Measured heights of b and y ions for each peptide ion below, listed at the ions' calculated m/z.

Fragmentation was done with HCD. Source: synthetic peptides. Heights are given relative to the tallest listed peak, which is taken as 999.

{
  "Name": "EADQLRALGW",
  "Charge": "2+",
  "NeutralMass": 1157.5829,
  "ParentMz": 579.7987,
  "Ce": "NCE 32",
  "mz_array": [201.087, 205.097, 262.119, 375.203, 602.341, 713.358, 715.425, 784.395, 843.484, 897.479, 954.500, 958.510, 1029.548],
  "intensity_array": [70, 999, 629, 30, 320, 80, 330, 110, 150, 300, 290, 370, 60],
  "assignment": ["b2", "y1", "y2", "y3", "y5", "b6", "y6", "b7", "y7", "b8", "b9", "y8", "y9"]
}

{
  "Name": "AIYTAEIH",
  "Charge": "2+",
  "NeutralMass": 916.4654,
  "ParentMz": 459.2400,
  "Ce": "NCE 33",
  "mz_array": [156.077, 185.128, 269.161, 348.192, 398.203, 449.239, 469.241, 570.288, 733.352],
  "intensity_array": [999, 250, 450, 20, 110, 20, 280, 330, 330],
  "assignment": ["y1", "b2", "y2", "b3", "y3", "b4", "y4", "y5", "y6"]
}

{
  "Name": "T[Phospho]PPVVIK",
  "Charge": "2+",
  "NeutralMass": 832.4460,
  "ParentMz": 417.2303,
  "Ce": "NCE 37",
  "mz_array": [147.113, 260.197, 278.197, 326.723, 359.265, 458.334, 555.386, 652.439],
  "intensity_array": [450, 370, 110, 290, 340, 150, 999, 450],
  "assignment": ["y1", "y2", "y5++", "y6++", "y3", "y4", "y5", "y6"]
}

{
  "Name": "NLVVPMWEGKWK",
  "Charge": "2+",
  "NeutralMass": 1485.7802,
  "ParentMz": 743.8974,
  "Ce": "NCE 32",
  "mz_array": [147.113, 228.134, 327.203, 333.192, 426.271, 518.309, 531.266, 580.800, 647.351, 833.430, 964.471, 1061.524, 1160.592, 1259.661],
  "intensity_array": [50, 500, 799, 30, 60, 100, 160, 50, 20, 110, 20, 999, 340, 160],
  "assignment": ["y1", "b2", "b3", "y2", "b4", "y4", "y8++", "y9++", "y5", "y6", "y7", "y8", "y9", "y10"]
}

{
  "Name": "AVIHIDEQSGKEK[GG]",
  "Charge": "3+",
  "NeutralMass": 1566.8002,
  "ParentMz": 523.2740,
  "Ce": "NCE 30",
  "mz_array": [131.081, 171.113, 259.650, 261.156, 284.197, 325.187, 331.677, 389.708, 390.198, 421.256, 453.738, 497.254, 518.293, 534.340, 575.315, 589.812, 642.813, 649.367, 654.333, 662.347, 699.355, 778.409, 790.405, 906.468, 1034.475, 1147.559],
  "intensity_array": [20, 340, 20, 80, 40, 30, 60, 140, 80, 230, 90, 30, 320, 160, 350, 20, 260, 320, 100, 999, 180, 539, 50, 180, 80, 50],
  "assignment": ["y1++", "b2", "y3++", "y1", "b3", "b6++", "y5++", "b7++", "y2", "b4", "b8++", "b9++", "y3", "b5", "y4", "b11++", "y10++", "b6", "b12++", "y5", "y11++", "b7", "y6", "b8", "y8", "y9"]
}

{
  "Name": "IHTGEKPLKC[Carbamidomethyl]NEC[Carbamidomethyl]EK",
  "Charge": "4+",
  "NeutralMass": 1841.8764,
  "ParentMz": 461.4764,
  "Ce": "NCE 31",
  "mz_array": [147.113, 251.150, 276.155, 333.682, 352.198, 382.208, 393.183, 409.219, 420.155, 435.881, 436.186, 438.751, 484.202, 497.903, 523.250, 531.585, 538.262, 540.744, 565.229, 566.264, 577.271, 582.813, 589.271, 653.318, 666.357, 679.272, 717.839, 746.350, 763.410, 796.874, 839.302, 967.397, 1080.481, 1177.534],
  "intensity_array": [120, 539, 40, 10, 80, 30, 500, 40, 30, 30, 170, 20, 210, 60, 10, 410, 160, 200, 90, 40, 599, 20, 999, 70, 40, 90, 20, 100, 10, 80, 190, 110, 30, 40],
  "assignment": ["y1", "b2", "y2", "b6++", "b3", "b7++", "y9+++", "b4", "y6++", "y10+++", "y3", "b8++", "y7++", "y12+++", "b13+++", "y13+++", "b5", "y8++", "y4", "b14+++", "y14+++", "b10++", "y9++", "y10++", "b6", "y5", "y11++", "y12++", "b7", "y13++", "y6", "y7", "y8", "y9"]
}

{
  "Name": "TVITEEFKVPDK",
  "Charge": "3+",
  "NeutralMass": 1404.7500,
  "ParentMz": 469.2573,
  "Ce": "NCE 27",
  "mz_array": [147.113, 201.123, 262.140, 314.207, 359.193, 367.216, 431.737, 458.261, 496.258, 546.782, 586.356, 603.324, 652.858, 733.424, 862.467, 991.509, 1092.557],
  "intensity_array": [60, 320, 20, 10, 230, 20, 10, 70, 110, 480, 50, 999, 50, 80, 80, 110, 70],
  "assignment": ["y1", "b2", "y2", "b3", "y3", "y6++", "y7++", "y4", "y8++", "y9++", "y5", "y10++", "y11++", "y6", "y7", "y8", "y9"]
}

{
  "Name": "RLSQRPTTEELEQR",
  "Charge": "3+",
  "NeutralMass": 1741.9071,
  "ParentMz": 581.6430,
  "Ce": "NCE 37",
  "mz_array": [175.119, 270.192, 303.178, 321.196, 357.224, 420.246, 432.220, 470.770, 485.283, 535.291, 545.304, 551.772, 599.812, 641.384, 656.354, 674.347, 693.852, 720.876, 737.368, 784.905, 793.910, 803.389, 904.437, 1005.485, 1102.537],
  "intensity_array": [426, 93, 999, 293, 80, 27, 80, 27, 146, 173, 226, 40, 746, 27, 320, 240, 27, 879, 213, 146, 346, 160, 160, 80, 240],
  "assignment": ["y1", "b2", "y2", "b5++", "b3", "b7++", "y3", "b8++", "b4", "b9++", "y4", "y9++", "b10++", "b5", "b11++", "y5", "y11++", "b12++", "y12++", "b13++", "y13++", "y6", "y7", "y8", "y9"]
}

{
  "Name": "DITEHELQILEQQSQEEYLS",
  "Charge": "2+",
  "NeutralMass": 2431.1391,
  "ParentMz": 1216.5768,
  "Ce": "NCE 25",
  "mz_array": [219.134, 229.118, 382.197, 511.240, 596.267, 596.814, 640.282, 661.335, 725.310, 768.341, 789.394, 832.910, 838.394, 855.373, 896.939, 961.461, 966.453, 983.432, 1025.982, 1051.997, 1079.537, 1102.521, 1107.513, 1111.490, 1164.056, 1192.621, 1240.533, 1321.663, 1353.617, 1449.722, 1466.701, 1577.781],
  "intensity_array": [80, 10, 80, 80, 50, 20, 90, 20, 160, 80, 70, 60, 380, 130, 80, 330, 669, 120, 290, 40, 999, 20, 340, 150, 130, 679, 60, 340, 30, 90, 10, 30],
  "assignment": ["y2", "b2", "y3", "y4", "b5", "b10++", "y5", "b11++", "b6", "y6", "b13++", "b14++", "b7", "y7", "b15++", "b16++", "b8", "y8", "b17++", "y17++", "b9", "y18++", "b18++", "y9", "b19++", "b10", "y10", "b11", "y11", "b12", "y12", "b13"]
}

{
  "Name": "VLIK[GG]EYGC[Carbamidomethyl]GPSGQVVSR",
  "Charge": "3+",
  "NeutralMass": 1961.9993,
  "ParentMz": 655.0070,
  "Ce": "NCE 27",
  "mz_array": [175.119, 213.160, 262.151, 326.244, 361.219, 415.230, 443.741, 460.288, 523.756, 552.267, 568.382, 588.346, 616.311, 633.798, 645.368, 697.424, 698.320, 732.400, 801.901, 819.389, 829.453, 875.931, 886.474, 917.509, 932.473, 1046.505, 1077.540, 1103.526, 1134.561, 1266.590, 1395.632],
  "intensity_array": [60, 639, 200, 70, 230, 410, 240, 220, 100, 70, 40, 130, 30, 90, 360, 50, 60, 300, 40, 759, 500, 999, 500, 50, 160, 100, 70, 230, 70, 170, 140],
  "assignment": ["y1", "b2", "y2", "b3", "y3", "y8++", "y9++", "y4", "y10++", "y11++", "b4", "y5", "b10++", "y12++", "y6", "b5", "y13++", "y7", "b14++", "y14++", "y8", "y15++", "y9", "b7", "y16++", "y10", "b8", "y11", "b9", "y12", "y13"]
}

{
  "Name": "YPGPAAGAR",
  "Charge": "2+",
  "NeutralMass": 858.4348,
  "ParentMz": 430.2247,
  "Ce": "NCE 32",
  "mz_array": [175.119, 261.123, 271.656, 300.167, 303.178, 318.145, 348.693, 374.215, 445.252, 542.305, 599.326, 696.379],
  "intensity_array": [50, 100, 529, 60, 100, 40, 679, 160, 180, 370, 999, 230],
  "assignment": ["y1", "b2", "y6++", "y7++", "y3", "b3", "y8++", "y4", "y5", "y6", "y7", "y8"]
}